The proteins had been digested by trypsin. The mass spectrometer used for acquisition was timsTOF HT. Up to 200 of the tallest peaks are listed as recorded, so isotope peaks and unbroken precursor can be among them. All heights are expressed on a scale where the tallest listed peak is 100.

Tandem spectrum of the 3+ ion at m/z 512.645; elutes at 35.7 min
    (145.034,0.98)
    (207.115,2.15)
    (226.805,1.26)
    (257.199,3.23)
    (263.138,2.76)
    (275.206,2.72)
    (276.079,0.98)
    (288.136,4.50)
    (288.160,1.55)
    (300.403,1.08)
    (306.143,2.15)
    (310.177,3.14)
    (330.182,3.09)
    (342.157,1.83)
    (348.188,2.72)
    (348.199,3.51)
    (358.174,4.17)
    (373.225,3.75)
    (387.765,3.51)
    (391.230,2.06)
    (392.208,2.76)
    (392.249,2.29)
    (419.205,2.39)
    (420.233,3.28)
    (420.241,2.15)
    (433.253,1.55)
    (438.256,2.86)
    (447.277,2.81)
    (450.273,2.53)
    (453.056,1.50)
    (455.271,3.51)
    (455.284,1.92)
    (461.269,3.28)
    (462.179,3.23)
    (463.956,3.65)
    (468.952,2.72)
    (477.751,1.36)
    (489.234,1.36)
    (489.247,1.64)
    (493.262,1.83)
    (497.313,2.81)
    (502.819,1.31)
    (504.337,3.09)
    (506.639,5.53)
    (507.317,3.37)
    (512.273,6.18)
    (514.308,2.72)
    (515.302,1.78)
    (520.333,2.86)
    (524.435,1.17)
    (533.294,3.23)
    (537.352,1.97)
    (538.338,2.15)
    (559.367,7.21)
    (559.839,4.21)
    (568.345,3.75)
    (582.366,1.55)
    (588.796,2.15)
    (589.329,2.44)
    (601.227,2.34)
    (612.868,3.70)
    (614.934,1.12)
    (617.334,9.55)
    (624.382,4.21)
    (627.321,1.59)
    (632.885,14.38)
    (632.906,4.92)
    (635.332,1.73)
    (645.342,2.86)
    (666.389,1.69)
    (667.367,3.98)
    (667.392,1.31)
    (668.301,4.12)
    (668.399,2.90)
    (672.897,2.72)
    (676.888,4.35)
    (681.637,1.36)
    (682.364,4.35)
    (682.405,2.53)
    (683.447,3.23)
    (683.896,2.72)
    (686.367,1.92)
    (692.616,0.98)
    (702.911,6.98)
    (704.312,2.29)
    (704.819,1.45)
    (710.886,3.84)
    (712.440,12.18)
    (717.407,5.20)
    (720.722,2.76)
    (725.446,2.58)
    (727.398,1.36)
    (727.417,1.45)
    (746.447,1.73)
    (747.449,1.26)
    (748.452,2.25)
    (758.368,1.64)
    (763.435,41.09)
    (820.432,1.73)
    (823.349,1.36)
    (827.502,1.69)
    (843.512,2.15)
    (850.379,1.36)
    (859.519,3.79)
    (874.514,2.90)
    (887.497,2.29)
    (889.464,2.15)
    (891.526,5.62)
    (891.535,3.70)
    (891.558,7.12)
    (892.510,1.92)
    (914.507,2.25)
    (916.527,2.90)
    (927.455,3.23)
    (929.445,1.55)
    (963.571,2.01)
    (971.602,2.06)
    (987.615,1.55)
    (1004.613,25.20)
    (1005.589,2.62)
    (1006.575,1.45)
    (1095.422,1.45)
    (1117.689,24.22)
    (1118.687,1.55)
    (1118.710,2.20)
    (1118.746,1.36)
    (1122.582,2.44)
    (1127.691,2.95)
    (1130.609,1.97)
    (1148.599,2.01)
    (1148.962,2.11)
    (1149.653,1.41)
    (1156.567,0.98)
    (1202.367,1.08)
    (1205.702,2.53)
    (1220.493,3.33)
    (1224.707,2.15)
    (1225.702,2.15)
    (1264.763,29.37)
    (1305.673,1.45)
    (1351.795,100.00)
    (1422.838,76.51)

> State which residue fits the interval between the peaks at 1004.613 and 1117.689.
Delta = 113.076; match: leucine or isoleucine (L/I) (residue mass 113.084).

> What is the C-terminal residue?
K, lysine.

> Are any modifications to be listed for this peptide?
No modification to report.

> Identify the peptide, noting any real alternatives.
LASFLLKPEVYKK
Reliability: very high

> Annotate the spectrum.
y2	275.21
y5	666.39
y6	763.44
y7	891.53
y8	1004.61
y9	1117.69
y10	1264.76
y10^2	632.89
y11	1351.80
y12	1422.84
y2-18	257.20
y12-18^2	702.91
b5-18	514.31
precursor-18^3	506.64
internal-VY	263.14
internal-ASF-18	288.14
internal-ASF	306.14
internal-SFL-18	330.18
internal-SFL	348.19
internal-VYK	391.23
internal-PEVY	489.23
y5 M+1	667.39
y9 M+1	1118.69

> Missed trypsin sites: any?
Cleavage was missed after K12, for a total of 1.

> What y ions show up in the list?
y2, y5, y6, y7, y8, y9, y10, y11 and y12.